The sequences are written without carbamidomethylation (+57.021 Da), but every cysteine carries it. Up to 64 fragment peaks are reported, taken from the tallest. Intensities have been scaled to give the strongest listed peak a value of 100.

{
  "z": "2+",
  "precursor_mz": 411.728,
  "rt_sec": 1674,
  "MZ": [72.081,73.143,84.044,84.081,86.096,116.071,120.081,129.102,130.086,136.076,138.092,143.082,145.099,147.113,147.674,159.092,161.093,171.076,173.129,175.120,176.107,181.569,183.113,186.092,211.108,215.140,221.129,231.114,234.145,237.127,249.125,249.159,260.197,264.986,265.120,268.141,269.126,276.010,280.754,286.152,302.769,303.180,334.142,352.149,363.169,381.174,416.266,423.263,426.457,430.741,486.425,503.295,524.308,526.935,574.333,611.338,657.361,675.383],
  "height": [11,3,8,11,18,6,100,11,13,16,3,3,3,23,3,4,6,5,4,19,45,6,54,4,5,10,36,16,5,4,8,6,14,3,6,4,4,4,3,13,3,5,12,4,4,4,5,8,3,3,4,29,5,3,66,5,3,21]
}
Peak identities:
84.044	Imm-Q-NH3
86.096	Imm-L/I
120.081	Imm-F
175.120	y1
221.129	a2
231.114	b2-H2O
249.125	b2
286.152	y2-NH3
303.180	y2
416.266	y3
503.295	y4
574.333	y5
675.383	y6
Rank 1: FTASIQR
ID confidence: 99%
Mods: none | Matched intensity: 49% | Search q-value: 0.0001 | Protein match: Structural maintenance of chromosomes protein 4 (SMC4, Q9NTJ3) | Location: 821-827 | Species: Homo sapiens | Observed mass: 821.441 Da

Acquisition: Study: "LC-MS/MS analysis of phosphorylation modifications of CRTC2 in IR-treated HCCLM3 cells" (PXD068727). The sample originates from Homo sapiens. Sample details: strain: HCCLM3; material: cells; treatment: ionizing irradiation; extract: CRTC2 pull-down, tryptic digest. Proteins were subjected to digestion with trypsin. Spectra from Orbitrap Eclipse, fragmentation method HCD.